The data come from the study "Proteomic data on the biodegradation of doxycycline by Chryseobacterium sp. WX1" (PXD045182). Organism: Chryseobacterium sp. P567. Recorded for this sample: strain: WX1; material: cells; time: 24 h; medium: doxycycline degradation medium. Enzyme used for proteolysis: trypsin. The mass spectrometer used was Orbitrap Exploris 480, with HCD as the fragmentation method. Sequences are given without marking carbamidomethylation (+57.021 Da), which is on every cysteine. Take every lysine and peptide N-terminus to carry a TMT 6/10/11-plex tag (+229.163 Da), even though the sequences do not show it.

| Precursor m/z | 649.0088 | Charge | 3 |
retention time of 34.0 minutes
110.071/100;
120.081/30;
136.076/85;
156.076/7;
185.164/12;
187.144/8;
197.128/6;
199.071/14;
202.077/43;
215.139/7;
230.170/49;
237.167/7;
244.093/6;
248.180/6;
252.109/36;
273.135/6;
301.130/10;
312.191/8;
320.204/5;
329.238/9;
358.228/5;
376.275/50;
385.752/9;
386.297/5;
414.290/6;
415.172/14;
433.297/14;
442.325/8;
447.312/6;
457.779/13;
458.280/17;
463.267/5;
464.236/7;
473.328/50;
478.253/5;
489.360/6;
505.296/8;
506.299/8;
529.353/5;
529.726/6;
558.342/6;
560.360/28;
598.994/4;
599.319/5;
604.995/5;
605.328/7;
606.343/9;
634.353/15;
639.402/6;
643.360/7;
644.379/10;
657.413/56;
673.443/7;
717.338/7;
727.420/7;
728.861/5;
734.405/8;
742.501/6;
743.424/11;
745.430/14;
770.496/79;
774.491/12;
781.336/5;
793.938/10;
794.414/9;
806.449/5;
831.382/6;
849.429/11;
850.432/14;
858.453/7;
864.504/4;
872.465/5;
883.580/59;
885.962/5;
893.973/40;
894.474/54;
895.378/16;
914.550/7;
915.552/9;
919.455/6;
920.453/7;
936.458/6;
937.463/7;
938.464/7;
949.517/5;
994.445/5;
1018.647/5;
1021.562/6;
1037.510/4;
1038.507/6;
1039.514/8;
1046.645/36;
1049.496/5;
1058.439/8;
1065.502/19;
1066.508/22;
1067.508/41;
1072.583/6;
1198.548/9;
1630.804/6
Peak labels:
376.275  y1 +K
473.328  y2 +P
237.167  y2²⁺
560.360  y3 +S
673.443  y4 +I
774.491  y5 +T
464.236  b2 +M(+15.99)S
781.336  b4 +W(+15.99)D
895.378  b5 +N
1058.439  b6 +Y
717.338  b4-CH4SO
831.382  b5-CH4SO
994.445  b6-CH4SO
136.076  imm(Y)
230.170  intact tag
Candidate peptides:
#1 M(+15.99)SW(+15.99)DNYLTISPK 0.75